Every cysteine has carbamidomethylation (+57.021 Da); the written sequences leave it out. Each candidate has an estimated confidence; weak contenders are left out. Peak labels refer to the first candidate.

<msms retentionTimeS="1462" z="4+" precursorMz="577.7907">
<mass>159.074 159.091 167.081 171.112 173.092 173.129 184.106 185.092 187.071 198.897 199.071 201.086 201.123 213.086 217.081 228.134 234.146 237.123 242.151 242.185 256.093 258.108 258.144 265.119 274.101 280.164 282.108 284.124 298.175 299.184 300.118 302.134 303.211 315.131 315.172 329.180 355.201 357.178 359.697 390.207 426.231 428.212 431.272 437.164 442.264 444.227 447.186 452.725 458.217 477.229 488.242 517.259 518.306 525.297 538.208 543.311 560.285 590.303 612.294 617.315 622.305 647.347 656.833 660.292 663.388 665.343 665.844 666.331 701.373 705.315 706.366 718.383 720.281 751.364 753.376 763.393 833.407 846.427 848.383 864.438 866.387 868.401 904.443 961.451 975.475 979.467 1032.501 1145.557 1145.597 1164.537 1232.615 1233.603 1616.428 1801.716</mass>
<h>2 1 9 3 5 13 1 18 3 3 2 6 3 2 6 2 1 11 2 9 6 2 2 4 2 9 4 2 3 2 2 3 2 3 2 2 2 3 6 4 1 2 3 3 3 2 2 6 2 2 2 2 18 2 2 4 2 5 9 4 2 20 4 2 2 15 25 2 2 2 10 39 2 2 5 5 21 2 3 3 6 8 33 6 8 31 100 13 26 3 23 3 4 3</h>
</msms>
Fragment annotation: 303.211 = y2; 431.272 = y3; 518.306 = y4; 647.347 = y5; 718.383 = y6; 359.697 = y6 2+; 833.407 = y7; 904.443 = y8; 452.725 = y8 2+; 975.475 = y9; 488.242 = y9 2+; 1032.501 = y10; 1145.597 = y11; 1232.615 = y12; 665.343 = y13 2+; 242.185 = b2; 442.264 = b4; 543.311 = b5; 706.366 = b6; 763.393 = b7; 864.438 = b8; 979.467 = b9; 315.172 = y5-H2O 2+; 656.833 = y13-NH3 2+; 525.297 = b5-H2O; 846.427 = b8-H2O; 961.451 = b9-H2O; 1145.557 = b11-H2O; 159.074 = int. GT; 167.081 = int. PS-H2O; 171.112 = int. IG; 173.092 = int. AE-CO; 173.129 = int. SI-CO; 185.092 = int. PS; 187.071 = int. AD; 199.071 = int. TD-H2O; 201.086 = int. AE; 201.123 = int. SI; 213.086 = int. DP; 217.081 = int. TD; 237.123 = int. TY-CO; 242.151 = int. IGA; 256.093 = int. GTD-H2O; 258.108 = int. AAD; 258.144 = int. SIG; 265.119 = int. TY; 274.101 = int. GTD; 280.164 = int. PSI-H2O; 282.108 = int. DPS-H2O; 284.124 = int. AET-H2O; 298.175 = int. PSI; 300.118 = int. DPS; 302.134 = int. AET; 315.131 = int. GAAD; 329.180 = int. KAE; 426.231 = int. PSIGA; 437.164 = int. YGTD
Match: LKAETYGTDPSIGAADAESQRK
Match confidence: firm
Other contenders: none found
Monoisotopic mass: 2307.1343 Da
Error: -0.2 ppm
Matched intensity: 81%
Cleavages seen: 18 of 21
Organism: Sordaria macrospora
Measured neutral mass: 2307.134 Da
Residues whose order the peaks leave open: L1-K2, A3-E4, R21-K22

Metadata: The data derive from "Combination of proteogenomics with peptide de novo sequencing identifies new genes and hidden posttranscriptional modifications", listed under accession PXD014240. The biological source of the sample is Sordaria macrospora. Recorded for this sample: strain: R19027 (wild type); genotype: wild type; genome: PRJNA391581; material: mycelium; time: 7 days; medium: BMM liquid medium; method: trypsin digestion, pH 8. The peptides result from digestion with trypsin.